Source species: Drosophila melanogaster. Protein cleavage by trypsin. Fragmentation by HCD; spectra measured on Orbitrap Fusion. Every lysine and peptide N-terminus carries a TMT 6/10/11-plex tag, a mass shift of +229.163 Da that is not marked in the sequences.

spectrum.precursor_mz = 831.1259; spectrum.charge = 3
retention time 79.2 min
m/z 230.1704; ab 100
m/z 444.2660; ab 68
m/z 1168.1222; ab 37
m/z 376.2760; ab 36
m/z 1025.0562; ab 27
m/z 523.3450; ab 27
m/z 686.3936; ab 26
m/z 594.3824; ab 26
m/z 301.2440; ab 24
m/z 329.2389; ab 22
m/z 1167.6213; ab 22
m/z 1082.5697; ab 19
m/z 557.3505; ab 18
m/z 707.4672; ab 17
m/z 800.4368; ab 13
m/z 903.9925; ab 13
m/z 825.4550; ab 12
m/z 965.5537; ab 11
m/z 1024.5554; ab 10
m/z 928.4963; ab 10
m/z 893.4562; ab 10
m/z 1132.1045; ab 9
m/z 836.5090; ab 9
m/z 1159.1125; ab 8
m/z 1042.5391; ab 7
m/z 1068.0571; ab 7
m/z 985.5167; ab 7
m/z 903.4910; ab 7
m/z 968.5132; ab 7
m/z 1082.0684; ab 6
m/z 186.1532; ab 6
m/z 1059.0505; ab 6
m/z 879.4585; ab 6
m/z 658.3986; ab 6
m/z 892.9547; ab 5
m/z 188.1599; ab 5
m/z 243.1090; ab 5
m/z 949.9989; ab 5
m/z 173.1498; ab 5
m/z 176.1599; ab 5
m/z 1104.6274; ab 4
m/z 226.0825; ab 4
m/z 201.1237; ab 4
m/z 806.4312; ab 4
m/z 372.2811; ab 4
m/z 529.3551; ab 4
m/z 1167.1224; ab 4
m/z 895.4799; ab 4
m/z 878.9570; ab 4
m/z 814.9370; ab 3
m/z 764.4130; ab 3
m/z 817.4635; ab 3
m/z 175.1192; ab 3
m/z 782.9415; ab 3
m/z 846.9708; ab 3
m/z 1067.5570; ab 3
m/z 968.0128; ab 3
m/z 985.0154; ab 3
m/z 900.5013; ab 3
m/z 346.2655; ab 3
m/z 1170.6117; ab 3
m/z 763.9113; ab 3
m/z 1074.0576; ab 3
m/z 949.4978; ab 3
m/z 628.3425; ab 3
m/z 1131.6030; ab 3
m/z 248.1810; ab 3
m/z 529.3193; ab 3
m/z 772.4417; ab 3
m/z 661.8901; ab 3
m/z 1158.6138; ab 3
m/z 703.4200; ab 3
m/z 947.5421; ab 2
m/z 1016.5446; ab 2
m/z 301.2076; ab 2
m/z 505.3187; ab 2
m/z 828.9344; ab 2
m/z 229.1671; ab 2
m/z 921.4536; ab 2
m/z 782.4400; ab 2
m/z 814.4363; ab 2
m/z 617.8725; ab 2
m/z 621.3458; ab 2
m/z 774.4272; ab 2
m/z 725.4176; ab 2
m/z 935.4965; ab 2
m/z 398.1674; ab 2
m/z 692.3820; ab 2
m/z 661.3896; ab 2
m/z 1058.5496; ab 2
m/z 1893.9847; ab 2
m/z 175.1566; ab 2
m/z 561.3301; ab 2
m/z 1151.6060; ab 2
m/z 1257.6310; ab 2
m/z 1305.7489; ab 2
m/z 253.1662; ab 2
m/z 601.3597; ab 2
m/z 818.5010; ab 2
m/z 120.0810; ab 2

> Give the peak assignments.
y1 +K: 376.2760
y2 +F: 523.3450
y3 +A: 594.3824
y4 +L: 707.4672
y5 +E: 836.5090
y6 +E: 965.5537
y7++ +R: 561.3301
y8++ +L: 617.8725
y9++ +S: 661.3896
y10++ +Q: 725.4176
y11++ +N: 782.4400
y13++ +NQ: 903.4910
y14++ +E: 968.0128
y15++ +L: 1024.5554
y16++ +D: 1082.0684
b1 +V: 329.2389
b2 +D: 444.2660
b3 +L: 557.3505
b4 +E: 686.3936
b5 +N: 800.4368
b6 +Q: 928.4963
b7 +N: 1042.5391
b9 +QS: 1257.6310
b11++ +LR: 763.9113
b13++ +EE: 892.9547
b14++ +L: 949.4978
b15++ +A: 985.0154
b16++ +F: 1058.5496
y5-H2O: 818.5010
y6-H2O: 947.5421
y7-NH3: 1104.6274
a1: 301.2440
a3: 529.3551
a4: 658.3986
a5: 772.4417
a6: 900.5013
precursor-NH3+++: 825.4550
internal SL: 201.1237
internal NQ: 243.1090
imm. F: 120.0810
cleaved tag: 230.1704
y9++ isotope: 661.8901
b11++ isotope: 764.4130
y11++ isotope: 782.9415
b13++ isotope: 893.4562
y13++ isotope: 903.9925
b14++ isotope: 949.9989
y14++ isotope: 968.5132
b15++ isotope: 985.5167

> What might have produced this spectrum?
1) VDLENQNQSLREELAFK, firm, 99%

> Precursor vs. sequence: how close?
From the calculated m/z, 831.1234, an error of +3.0 ppm follows.

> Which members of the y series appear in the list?
y1, y2, y3, y4, y5, y6, y7, y8, y9, y10, y11, y13, y14, y15 and y16.